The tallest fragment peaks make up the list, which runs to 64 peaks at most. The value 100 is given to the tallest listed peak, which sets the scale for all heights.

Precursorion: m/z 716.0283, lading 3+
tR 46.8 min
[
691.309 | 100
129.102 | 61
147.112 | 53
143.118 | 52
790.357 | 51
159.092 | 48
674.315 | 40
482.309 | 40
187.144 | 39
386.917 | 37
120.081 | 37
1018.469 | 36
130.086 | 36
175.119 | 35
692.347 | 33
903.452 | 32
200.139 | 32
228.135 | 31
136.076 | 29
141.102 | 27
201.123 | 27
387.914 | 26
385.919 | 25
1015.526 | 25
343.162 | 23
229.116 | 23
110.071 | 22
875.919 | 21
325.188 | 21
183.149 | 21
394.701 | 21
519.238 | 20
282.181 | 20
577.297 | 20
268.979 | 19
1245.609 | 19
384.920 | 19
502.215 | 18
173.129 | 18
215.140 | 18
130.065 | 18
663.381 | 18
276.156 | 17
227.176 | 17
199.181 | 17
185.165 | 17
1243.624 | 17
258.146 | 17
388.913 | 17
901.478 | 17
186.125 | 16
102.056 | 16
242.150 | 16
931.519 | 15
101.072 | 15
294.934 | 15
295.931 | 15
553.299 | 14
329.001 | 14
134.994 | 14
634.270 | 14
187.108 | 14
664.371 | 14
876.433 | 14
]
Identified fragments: 147.112 (y1) | 276.156 (y2) | 519.238 (y4) | 634.270 (y5) | 790.357 (y7) | 903.452 (y8) | 1018.469 (y9) | 1245.609 (y11) | 186.125 (b1) | 577.297 (b4) | 394.701 (b6 2+) | 901.478 (b7) | 1015.526 (b8) | 1243.624 (b10) | 129.102 (y1-H2O) | 130.086 (y1-NH3) | 258.146 (y2-H2O) | 502.215 (y4-NH3) | 674.315 (b5-NH3) | 325.188 (internal-NPL) | 343.162 (internal-LDN) | 553.299 (internal-PLNID) | 101.072 (imm. Q) | 102.056 (imm. E) | 136.076 (imm. Y)
Top candidate: [Carbamidomethyl]-KYLDNPLNIDLVGDQDEK
Confidence: 75%
Next best: K[Carbamidomethyl]YLDNPLNIDLVGDQDEK (confidence 5%)
The site of the modification is ambiguous.
Observed mass: 2145.063 Da

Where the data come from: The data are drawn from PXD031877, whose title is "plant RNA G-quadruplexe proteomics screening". Source species: Arabidopsis thaliana. Sample conditions: material: 7-day-old seedling lysate. Digestion enzyme: trypsin. Data acquired on Q Exactive HF-X.